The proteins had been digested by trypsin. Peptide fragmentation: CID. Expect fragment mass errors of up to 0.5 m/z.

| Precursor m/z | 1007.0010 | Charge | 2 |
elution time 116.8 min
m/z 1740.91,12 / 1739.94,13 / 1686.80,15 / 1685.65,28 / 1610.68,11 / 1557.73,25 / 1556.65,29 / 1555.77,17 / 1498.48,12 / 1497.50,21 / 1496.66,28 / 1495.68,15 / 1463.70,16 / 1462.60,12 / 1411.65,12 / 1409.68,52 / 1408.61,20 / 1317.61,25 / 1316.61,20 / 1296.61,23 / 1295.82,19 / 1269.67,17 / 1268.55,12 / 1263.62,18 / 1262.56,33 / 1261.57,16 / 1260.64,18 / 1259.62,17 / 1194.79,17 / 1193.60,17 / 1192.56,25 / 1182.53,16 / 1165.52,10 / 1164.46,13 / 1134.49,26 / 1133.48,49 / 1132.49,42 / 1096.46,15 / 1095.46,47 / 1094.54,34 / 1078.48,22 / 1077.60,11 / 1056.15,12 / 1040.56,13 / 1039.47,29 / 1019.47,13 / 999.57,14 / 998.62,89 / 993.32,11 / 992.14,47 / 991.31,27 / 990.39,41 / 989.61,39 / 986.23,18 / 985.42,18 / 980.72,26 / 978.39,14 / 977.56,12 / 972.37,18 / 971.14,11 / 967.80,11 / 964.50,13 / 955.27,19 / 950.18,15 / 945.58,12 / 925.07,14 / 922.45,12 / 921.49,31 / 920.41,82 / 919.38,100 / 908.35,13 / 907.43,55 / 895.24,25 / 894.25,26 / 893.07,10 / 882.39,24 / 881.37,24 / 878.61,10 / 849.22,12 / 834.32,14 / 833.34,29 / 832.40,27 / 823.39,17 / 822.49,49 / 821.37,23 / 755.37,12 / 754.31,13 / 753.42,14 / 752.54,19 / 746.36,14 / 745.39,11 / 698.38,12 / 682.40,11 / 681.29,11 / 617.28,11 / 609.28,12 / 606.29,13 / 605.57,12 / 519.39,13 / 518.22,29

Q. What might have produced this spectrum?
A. SLKEFFENVSSQVNEQK
Confidence: 0.99

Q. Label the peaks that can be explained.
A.
ion	m/z
y4	518.22
y5	617.28
y6	745.39
y7	832.40
y8	919.38
y10	1132.49
y11	1261.57
y12	1408.61
y13	1555.77
y15^2	907.43
b7	881.37
b9	1094.54
b11	1268.55
b13	1495.68
b8-17	978.39
y4 iso1	519.39

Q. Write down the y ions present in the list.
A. y4, y5, y6, y7, y8, y10, y11, y12, y13 and y15.